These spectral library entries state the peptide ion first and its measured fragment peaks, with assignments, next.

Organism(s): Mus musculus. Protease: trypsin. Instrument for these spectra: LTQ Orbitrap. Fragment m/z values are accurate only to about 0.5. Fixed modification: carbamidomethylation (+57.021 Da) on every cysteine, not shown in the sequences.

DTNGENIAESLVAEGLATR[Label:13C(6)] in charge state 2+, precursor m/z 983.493
436.2 5
437.1 6
438.2 5
502.1 5
523.5 6 y5
581.5 5
597.4 4
652.3 13 y6
673.7 5
709.8 6
723.4 35 y7
744.4 4 b7
785.8 5
822.7 15 y8
824.6 5
875.7 6 y17++
909.3 5
919.6 13
935.7 4 y9
939.7 10
940.6 75
944.5 5 b9
952.6 6
961.6 5
965.6 34
966.5 100
967.5 6
975.1 5
1022.6 12 y10
1151.8 7 y11
1222.6 18 y12
1225.0 5
1226.5 8 b12-NH3
1243.5 11 b12
1244.4 5 b12 iso1
1261.3 4
1425.4 8
1443.5 8 b14
1449.4 4
1450.1 6
How sure: 99%